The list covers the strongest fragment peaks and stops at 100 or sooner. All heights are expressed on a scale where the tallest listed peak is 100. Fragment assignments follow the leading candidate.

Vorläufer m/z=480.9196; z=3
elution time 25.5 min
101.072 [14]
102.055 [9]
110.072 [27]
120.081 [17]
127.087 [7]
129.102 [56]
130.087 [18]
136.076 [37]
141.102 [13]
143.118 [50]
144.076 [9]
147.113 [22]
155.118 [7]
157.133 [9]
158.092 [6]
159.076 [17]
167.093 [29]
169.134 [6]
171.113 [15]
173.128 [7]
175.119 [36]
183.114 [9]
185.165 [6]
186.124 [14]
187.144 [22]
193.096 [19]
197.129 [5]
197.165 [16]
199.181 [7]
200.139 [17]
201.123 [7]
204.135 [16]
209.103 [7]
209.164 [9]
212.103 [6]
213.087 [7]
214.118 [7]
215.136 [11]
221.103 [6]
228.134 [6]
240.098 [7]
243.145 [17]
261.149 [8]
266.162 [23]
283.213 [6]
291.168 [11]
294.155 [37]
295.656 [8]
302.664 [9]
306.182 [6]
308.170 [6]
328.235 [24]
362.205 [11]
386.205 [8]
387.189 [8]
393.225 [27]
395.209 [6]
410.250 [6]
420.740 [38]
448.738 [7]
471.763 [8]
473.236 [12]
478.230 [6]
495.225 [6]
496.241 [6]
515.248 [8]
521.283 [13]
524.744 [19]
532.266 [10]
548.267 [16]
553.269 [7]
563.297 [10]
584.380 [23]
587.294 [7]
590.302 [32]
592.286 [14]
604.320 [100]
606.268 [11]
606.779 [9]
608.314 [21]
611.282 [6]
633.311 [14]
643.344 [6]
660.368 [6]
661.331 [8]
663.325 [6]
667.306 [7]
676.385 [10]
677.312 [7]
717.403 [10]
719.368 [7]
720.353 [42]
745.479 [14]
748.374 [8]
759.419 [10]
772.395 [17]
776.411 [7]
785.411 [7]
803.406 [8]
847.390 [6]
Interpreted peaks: y1 147.113, y4 532.266, y5 633.311, y6 720.353, b2 294.155, b3 393.225, b4 521.283, b4++ 261.149, b5 608.314, y1-H2O 129.102, y1-NH3 130.087, y3-H2O 386.205, y3-NH3 387.189, y4-NH3 515.248, b5-H2O 590.302, b5-H2O++ 295.656, a1 167.093, a2 266.162, imm Q 101.072, imm E 102.055, imm H 110.072
Putative peptide: H[+57.0215]VVQSLSTQQEK, 35% / [+57.0215]-HVVQSLSTQQEK, 35%
Same sequence; the site is what is uncertain.
Neutral mass: 1439.737 Da

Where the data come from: The sample under study is from Equus caballus. The sample: material: embryo (conceptus). The protease here was trypsin. Peptides were fragmented with HCD and the spectra were recorded on Q Exactive HF.